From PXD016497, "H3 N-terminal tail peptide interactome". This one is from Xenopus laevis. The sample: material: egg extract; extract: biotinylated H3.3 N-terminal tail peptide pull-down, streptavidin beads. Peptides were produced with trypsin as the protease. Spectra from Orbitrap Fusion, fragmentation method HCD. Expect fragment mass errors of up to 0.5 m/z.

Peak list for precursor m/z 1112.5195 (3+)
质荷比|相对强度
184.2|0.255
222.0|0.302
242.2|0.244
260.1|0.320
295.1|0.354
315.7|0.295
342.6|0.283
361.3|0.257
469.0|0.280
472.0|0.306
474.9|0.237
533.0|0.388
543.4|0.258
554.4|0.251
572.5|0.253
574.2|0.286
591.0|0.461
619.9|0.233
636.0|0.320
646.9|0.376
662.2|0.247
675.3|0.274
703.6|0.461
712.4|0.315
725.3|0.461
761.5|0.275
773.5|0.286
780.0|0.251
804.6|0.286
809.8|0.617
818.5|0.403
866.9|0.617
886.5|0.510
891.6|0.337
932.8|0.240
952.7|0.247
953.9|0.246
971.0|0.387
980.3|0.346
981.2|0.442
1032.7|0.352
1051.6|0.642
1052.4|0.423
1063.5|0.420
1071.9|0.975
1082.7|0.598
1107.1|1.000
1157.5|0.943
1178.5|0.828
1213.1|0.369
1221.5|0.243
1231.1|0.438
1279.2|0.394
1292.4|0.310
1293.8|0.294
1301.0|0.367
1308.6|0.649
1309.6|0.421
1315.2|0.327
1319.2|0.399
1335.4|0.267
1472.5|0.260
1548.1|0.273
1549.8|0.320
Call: MYEQQRDNLNQQSFNMEQANYTIQTLK (0.99)
Modifications: none
Mass error: +0.6 ppm
Bond coverage: 9 of 26
Neutral mass: 3334.537 Da
Stretches of unproven order: M1-Y2, E3-N10, Q11-S13, F14-M16, E17-Q18, N20-Y21, T22-Q24, L26-K27
What each peak is: y(2)-H2O (242.2), y(2) (260.1), b(2) (295.1), y(3) (361.3), b(10)++ (646.9), b(5)-H2O (662.2), y(6) (703.6), b(13)++ (818.5), y(8) (980.3), y(9) (1051.6), y(9) M+1 (1052.4), b(9) or b(19)++ (1178.5), b(10) (1292.4), y(11) (1308.6), y(11) M+1 (1309.6)